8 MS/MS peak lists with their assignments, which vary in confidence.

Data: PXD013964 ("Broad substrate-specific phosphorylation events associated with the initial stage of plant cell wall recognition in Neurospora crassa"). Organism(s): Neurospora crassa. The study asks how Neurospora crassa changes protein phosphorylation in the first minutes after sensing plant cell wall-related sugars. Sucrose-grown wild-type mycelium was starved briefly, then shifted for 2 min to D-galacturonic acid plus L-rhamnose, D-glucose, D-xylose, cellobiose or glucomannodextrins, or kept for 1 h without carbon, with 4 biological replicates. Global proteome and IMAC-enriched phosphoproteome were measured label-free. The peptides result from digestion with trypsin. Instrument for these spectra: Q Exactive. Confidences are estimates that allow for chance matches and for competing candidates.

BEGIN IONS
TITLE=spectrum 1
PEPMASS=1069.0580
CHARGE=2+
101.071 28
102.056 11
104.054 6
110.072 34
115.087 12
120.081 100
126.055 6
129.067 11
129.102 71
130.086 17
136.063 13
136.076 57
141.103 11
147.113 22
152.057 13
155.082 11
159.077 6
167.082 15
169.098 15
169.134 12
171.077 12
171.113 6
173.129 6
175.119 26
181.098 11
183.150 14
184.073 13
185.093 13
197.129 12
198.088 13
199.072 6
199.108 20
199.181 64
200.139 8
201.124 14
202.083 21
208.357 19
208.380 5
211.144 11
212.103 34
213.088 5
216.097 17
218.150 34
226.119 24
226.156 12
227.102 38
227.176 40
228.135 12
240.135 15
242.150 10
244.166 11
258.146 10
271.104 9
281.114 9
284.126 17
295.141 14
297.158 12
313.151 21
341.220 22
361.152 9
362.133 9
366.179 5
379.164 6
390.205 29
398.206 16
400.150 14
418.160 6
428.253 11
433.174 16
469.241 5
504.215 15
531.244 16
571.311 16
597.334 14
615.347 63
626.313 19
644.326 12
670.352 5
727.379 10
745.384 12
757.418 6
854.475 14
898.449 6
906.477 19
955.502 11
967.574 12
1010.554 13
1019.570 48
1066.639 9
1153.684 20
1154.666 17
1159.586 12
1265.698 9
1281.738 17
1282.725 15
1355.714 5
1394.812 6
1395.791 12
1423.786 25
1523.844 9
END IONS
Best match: LINSSEIQSVLRT(ph)PKGDAK via the M+1 peak
ID confidence: very strong
Share of listed intensity explained: 41% | Species: Neurospora crassa | Measured neutral mass: 2136.101 Da (M+1 peak) | Residues the ladder does not order: S5-E6, Q8-T13, P14-K15, G16-D17
Fragment ions:
m/z 101.071: imm Q
m/z 102.056: imm E
m/z 129.102: y1-H2O
m/z 130.086: y1-NH3
m/z 147.113: y1
m/z 199.181: a2
m/z 200.139: y2-H2O
m/z 201.124: y2-NH3
m/z 218.150: y2
m/z 227.176: b2
m/z 341.220: b3
m/z 390.205: y4
m/z 398.206: PKGD internal
m/z 418.160: NSSE internal
m/z 428.253: b4
m/z 469.241: PKGDA internal
m/z 597.334: y6-H2O
m/z 615.347: y6
m/z 626.313: b6-H2O
m/z 644.326: b6
m/z 757.418: b7
m/z 854.475: y8-H3PO4
m/z 898.449: y16++
m/z 906.477: y17-H3PO4++
m/z 967.574: y9-H3PO4
m/z 1019.570: prec-H3PO4++
m/z 1066.639: y10-H3PO4
m/z 1153.684: y11-H3PO4
m/z 1281.738: y12-H3PO4
m/z 1394.812: y13-H3PO4
m/z 1423.786: b13-H3PO4
m/z 1523.844: y14-H3PO4

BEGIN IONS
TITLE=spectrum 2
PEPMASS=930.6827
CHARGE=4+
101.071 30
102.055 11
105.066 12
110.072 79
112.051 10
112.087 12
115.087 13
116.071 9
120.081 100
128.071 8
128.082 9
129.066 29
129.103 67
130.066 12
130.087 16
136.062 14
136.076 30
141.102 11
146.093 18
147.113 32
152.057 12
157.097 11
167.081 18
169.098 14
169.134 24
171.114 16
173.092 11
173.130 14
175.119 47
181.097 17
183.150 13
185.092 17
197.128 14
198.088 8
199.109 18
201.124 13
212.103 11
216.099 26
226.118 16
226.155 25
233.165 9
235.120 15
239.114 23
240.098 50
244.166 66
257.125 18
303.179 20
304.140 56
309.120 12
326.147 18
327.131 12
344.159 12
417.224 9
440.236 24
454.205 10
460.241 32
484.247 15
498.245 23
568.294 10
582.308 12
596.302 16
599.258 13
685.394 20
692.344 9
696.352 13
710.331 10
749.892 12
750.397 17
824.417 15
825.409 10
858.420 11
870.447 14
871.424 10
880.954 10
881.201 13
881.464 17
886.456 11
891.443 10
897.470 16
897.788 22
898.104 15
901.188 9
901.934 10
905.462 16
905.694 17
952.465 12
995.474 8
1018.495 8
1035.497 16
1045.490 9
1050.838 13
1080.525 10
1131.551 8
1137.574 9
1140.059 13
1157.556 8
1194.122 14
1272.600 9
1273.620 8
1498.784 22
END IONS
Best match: QQSQPTMLYHQPSRES(ph)LYQQQQQQQQHQR via the M+1 peak
ID confidence: weak
Lower-ranked matches: QQSQPTMLYHQPS(ph)RESLYQQQQQQQQHQR via the M+1 peak (very weak)
Measured neutral mass: 3718.702 Da (M+1 peak)
Fragment ions (best match):
m/z 101.071: a1
m/z 102.055: imm E
m/z 110.072: imm H
m/z 112.087: imm R-NH3
m/z 136.076: imm Y
m/z 175.119: y1
m/z 239.114: b2-H2O
m/z 240.098: b2-NH3
m/z 257.125: b2
m/z 303.179: y2
m/z 326.147: b3-H2O
m/z 327.131: b3-NH3
m/z 344.159: b3
m/z 440.236: y3
m/z 454.205: b4-H2O
m/z 568.294: y4
m/z 696.352: y5
m/z 824.417: y6
m/z 952.465: y7
m/z 1080.525: y8
m/z 1140.059: y18-H3PO4++
m/z 1272.600: y20-H3PO4++

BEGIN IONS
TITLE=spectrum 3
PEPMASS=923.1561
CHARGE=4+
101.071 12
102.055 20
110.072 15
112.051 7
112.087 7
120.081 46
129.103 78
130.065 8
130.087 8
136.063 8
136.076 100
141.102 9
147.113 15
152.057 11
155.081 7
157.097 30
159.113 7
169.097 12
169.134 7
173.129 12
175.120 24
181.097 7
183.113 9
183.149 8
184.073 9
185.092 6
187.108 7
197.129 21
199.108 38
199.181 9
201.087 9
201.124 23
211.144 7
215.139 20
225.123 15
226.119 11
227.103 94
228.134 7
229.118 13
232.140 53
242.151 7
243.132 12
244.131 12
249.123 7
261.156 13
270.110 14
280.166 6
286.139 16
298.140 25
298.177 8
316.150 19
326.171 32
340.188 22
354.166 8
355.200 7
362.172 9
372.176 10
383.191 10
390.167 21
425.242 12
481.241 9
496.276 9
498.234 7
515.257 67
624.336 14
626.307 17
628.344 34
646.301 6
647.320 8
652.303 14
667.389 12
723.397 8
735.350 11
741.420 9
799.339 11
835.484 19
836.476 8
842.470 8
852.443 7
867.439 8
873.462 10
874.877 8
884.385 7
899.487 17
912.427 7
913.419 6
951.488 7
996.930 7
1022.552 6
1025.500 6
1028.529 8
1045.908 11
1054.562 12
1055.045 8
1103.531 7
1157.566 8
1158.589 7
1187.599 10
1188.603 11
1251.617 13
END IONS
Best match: LDMKDEDRTNTFC(cam)GT(ph)PEYLAPELLM(ox)GNGYNK via the M+1 peak
ID confidence: weak
Lower-ranked matches: LDMKDEDRTNT(ph)FC(cam)GTPEYLAPELLM(ox)GNGYNK via the M+1 peak (very weak); LDMKDEDRT(ph)NTFC(cam)GTPEYLAPELLM(ox)GNGYNK via the M+1 peak (very weak)
Species: Neurospora crassa | Measured neutral mass: 3688.595 Da (M+1 peak)
Fragment ions (best match):
m/z 102.055: imm E
m/z 112.087: imm R-NH3
m/z 120.081: imm F
m/z 129.103: y1-H2O
m/z 130.087: y1-NH3
m/z 136.076: imm Y
m/z 147.113: y1
m/z 201.124: a2
m/z 229.118: b2
m/z 244.131: y2-NH3
m/z 261.156: y2
m/z 298.140: y5++
m/z 340.188: PEL internal
m/z 390.167: PEY internal
m/z 481.241: y4
m/z 626.307: y11++
m/z 652.303: y6
m/z 799.339: y7
m/z 912.427: y8
m/z 996.930: b17-H3PO4++
m/z 1025.500: y9
m/z 1045.908: b17++
m/z 1187.599: y11-CH4SO
m/z 1188.603: y11-CH4SO isotope
m/z 1251.617: y11

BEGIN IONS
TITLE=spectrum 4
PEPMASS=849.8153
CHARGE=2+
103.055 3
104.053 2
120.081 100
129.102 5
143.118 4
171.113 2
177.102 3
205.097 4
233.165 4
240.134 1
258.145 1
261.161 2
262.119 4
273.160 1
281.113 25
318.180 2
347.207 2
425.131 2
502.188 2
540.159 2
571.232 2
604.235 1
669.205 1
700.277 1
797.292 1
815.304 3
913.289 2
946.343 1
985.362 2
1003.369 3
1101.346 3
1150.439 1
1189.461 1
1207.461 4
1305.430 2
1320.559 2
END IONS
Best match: KEES(ph)DEDMGFGLFD
ID confidence: very strong
Share of listed intensity explained: 91% | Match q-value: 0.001 | Measured neutral mass: 1697.616 Da | Residues the ladder does not order: K1-E2, E3-D5, E6-D7, M8-G9, F10-G11, F13-D14
Fragment ions:
m/z 104.053: imm M
m/z 120.081: imm F
m/z 143.118: GL-CO internal
m/z 171.113: GL internal
m/z 177.102: GF-CO internal
m/z 205.097: GF internal
m/z 233.165: LF-CO internal
m/z 240.134: b2-H2O
m/z 258.145: b2
m/z 261.161: LF internal
m/z 262.119: GFG internal
m/z 281.113: y2
m/z 318.180: FGL internal
m/z 502.188: b9-H3PO4++
m/z 571.232: b5-H3PO4
m/z 604.235: b11-H3PO4++
m/z 669.205: b5
m/z 700.277: b6-H3PO4
m/z 815.304: b7-H3PO4
m/z 913.289: b7
m/z 946.343: b8-H3PO4
m/z 1003.369: b9-H3PO4
m/z 1101.346: b9
m/z 1150.439: b10-H3PO4
m/z 1207.461: b11-H3PO4
m/z 1305.430: b11
m/z 1320.559: b12-H3PO4

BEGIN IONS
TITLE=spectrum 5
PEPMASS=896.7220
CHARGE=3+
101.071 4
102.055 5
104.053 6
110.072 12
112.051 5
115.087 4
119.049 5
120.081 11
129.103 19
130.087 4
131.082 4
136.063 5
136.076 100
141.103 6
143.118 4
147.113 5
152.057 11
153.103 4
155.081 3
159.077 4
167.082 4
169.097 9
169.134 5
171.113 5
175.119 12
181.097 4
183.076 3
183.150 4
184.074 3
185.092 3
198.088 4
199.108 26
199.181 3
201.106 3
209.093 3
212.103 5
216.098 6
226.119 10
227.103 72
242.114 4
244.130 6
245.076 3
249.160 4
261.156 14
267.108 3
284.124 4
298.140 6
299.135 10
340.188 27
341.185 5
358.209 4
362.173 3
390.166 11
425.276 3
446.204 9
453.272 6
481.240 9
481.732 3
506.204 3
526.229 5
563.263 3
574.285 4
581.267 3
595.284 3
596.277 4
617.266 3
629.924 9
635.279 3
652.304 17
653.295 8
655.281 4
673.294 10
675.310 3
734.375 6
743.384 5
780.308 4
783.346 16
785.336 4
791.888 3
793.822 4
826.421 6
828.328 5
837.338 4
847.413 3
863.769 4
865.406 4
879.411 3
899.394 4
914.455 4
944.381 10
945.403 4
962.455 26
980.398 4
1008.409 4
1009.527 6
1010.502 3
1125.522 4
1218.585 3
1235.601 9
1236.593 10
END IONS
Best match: TNTFC(cam)GTP(ox)EY(ph)LAPELLMGNGYNK via the M+2 peak
ID confidence: weak
Lower-ranked matches: TNTFC(cam)GTPEY(ph)LAPELLM(ox)GNGYNK via the M+2 peak (very weak); TNTFC(cam)GTPEY(ph)LAP(ox)ELLMGNGYNK via the M+2 peak (very weak)
Measured neutral mass: 2687.144 Da (M+2 peak)
Fragment ions (best match):
m/z 102.055: imm E
m/z 104.053: imm M
m/z 120.081: imm F
m/z 129.103: y1-H2O
m/z 130.087: y1-NH3
m/z 131.082: y2++
m/z 136.076: imm Y
m/z 147.113: y1
m/z 198.088: b2-H2O
m/z 216.098: b2
m/z 244.130: y2-NH3
m/z 261.156: y2
m/z 298.140: APE internal
m/z 299.135: b3-H2O
m/z 340.188: PEL internal
m/z 446.204: b4-H2O
m/z 453.272: PELL internal
m/z 481.240: y4
m/z 595.284: y5
m/z 635.279: y6-NH3
m/z 652.304: y6
m/z 783.346: y7
m/z 879.411: y8-NH3
m/z 1009.527: y9
m/z 1218.585: y11-NH3
m/z 1235.601: y11

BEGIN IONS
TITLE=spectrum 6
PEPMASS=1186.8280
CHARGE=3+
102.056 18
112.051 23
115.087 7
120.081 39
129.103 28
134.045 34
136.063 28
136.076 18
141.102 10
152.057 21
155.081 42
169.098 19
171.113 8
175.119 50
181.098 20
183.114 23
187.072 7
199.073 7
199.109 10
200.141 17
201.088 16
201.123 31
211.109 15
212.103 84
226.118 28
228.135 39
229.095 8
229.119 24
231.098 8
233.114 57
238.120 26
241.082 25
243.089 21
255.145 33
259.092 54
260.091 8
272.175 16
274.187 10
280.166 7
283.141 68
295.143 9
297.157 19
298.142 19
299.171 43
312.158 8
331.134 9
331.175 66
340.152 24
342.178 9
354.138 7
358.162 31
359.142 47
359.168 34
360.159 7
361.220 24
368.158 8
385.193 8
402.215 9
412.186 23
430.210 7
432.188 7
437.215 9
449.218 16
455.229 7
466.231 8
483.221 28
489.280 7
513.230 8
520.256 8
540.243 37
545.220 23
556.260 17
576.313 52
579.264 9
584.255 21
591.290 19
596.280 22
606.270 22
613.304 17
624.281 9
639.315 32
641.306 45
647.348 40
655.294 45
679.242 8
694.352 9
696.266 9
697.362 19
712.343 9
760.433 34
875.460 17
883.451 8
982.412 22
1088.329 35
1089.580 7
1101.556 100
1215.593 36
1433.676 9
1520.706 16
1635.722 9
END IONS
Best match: FYGAGGAPGGM(ox)PGAAPGGFPGGAPGSNDNEGPT(ph)VEEVD via the M+2 peak
ID confidence: weak
Lower-ranked matches: FYGAGGAPGGM(ox)PGAAPGGFPGGAPGS(ph)NDNEGPTVEEVD via the M+2 peak (very weak)
Measured neutral mass: 3557.462 Da (M+2 peak)
Fragment ions (best match):
m/z 102.056: imm E
m/z 120.081: imm F
m/z 134.045: y1
m/z 136.076: imm Y
m/z 233.114: y2
m/z 283.141: a2
m/z 368.158: b3
m/z 606.270: b7-H2O
m/z 624.281: b7
m/z 982.412: b11

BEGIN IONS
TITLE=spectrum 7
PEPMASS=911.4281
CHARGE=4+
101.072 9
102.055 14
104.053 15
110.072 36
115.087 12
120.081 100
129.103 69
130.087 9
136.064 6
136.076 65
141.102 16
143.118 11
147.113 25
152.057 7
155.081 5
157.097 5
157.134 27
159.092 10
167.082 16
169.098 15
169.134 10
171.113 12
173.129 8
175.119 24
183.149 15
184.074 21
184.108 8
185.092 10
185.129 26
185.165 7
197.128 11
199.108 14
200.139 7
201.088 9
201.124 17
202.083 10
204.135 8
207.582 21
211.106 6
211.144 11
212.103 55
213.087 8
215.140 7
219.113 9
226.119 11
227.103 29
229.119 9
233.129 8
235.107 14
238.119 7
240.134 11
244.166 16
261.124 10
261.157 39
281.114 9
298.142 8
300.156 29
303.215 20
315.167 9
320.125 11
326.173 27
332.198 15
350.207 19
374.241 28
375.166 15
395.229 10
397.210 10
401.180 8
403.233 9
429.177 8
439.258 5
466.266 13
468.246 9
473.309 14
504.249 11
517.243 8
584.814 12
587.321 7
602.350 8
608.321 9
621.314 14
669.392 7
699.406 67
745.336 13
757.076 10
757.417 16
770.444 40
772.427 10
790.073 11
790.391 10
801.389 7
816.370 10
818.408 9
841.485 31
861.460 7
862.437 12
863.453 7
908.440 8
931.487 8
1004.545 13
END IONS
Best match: IADFGLSNIM(ox)TDGNFLKTSC(cam)GS(ph)PNYAAPEVIGGK via the M+2 peak
ID confidence: weak
Lower-ranked matches: IADFGLSNIM(ox)T(ph)DGNFLKTSC(cam)GSPNYAAPEVIGGK via the M+2 peak (very weak); IADFGLSNIM(ox)TDGNFLKTS(ph)C(cam)GSPNYAAPEVIGGK via the M+2 peak (very weak); IADFGLSNIM(ox)TDGNFLKT(ph)SC(cam)GSPNYAAPEVIGGK via the M+2 peak (very weak)
Species: Neurospora crassa | Measured neutral mass: 3641.683 Da (M+2 peak)
Fragment ions (best match):
m/z 102.055: imm E
m/z 104.053: imm M
m/z 120.081: imm F
m/z 129.103: y1-H2O
m/z 130.087: y1-NH3
m/z 136.076: imm Y
m/z 147.113: y1
m/z 157.134: a2
m/z 185.129: b2
m/z 204.135: y2
m/z 240.134: AAP internal
m/z 261.157: y3
m/z 298.142: APE internal
m/z 300.156: b3
m/z 315.167: LSN internal
m/z 320.125: DFG internal
m/z 326.173: PEV internal
m/z 350.207: y7++
m/z 374.241: y4
m/z 375.166: PNY internal
m/z 397.210: APEV internal
m/z 439.258: PEVI internal
m/z 473.309: y5
m/z 504.249: b5
m/z 517.243: PNYAA internal
m/z 602.350: y6
m/z 608.321: y12++
m/z 699.406: y7
m/z 770.444: y8
m/z 818.408: b8
m/z 841.485: y9
m/z 931.487: b9
m/z 1004.545: y10

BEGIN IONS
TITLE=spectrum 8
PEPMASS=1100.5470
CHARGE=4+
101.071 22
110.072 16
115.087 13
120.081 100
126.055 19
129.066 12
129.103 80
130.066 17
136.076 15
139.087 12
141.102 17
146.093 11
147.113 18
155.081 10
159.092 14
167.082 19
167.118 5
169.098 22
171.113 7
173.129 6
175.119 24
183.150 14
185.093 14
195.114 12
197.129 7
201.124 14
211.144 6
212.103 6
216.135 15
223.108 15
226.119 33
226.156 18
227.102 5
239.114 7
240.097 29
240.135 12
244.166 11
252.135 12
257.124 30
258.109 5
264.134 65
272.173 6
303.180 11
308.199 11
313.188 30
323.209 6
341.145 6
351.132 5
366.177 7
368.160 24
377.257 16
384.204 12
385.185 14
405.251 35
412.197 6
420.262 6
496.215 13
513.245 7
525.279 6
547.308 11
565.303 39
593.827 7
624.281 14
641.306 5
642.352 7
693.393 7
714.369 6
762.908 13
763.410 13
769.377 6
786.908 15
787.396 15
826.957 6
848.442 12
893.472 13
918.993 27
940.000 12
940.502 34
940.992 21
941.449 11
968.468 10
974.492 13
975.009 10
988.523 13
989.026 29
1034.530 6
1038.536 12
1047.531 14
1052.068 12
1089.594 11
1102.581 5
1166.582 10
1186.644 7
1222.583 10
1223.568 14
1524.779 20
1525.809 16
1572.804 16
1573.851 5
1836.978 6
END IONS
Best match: VTS(ph)PPPKPAPTQQQQQQQQQQ(deam)QPSKPSGPPPVAEKPSSFK
ID confidence: very weak
Lower-ranked matches: VTS(ph)PPPKPAPTQQQQQQQQQQQ(deam)PSKPSGPPPVAEKPSSFK (very weak); VTS(ph)PPPKPAPTQQQQQQQQQQQPSKPSGPPPVAEKPSSFK via the M+1 peak (very weak); VTS(ph)PPPKPAPTQQQQQQQQQ(deam)QQPSKPSGPPPVAEKPSSFK (very weak)
Measured neutral mass: 4398.159 Da
Fragment ions (best match):
m/z 101.071: imm Q
m/z 120.081: imm F
m/z 129.103: y1-H2O
m/z 147.113: y1
m/z 173.129: a2
m/z 201.124: b2
m/z 252.135: GPP internal
m/z 313.188: PSK internal
m/z 323.209: PPK internal
m/z 385.185: b7-H2O++
m/z 420.262: PPPK internal
m/z 513.245: QQQQ internal
m/z 565.303: y5
m/z 593.827: y11++
m/z 641.306: b12++
m/z 642.352: y12++
m/z 693.393: y6
m/z 714.369: y14++
m/z 762.908: y15++
m/z 763.410: y15++ isotope
m/z 769.377: b14++
m/z 826.957: y16++
m/z 848.442: b16-H3PO4++
m/z 893.472: y8
m/z 918.993: y18++
m/z 1038.536: y20-H2O++
m/z 1047.531: y20++
m/z 1089.594: y10
m/z 1102.581: y21-H2O++
m/z 1166.582: y22-H2O++
m/z 1186.644: y11
m/z 1524.779: y15
m/z 1836.978: y18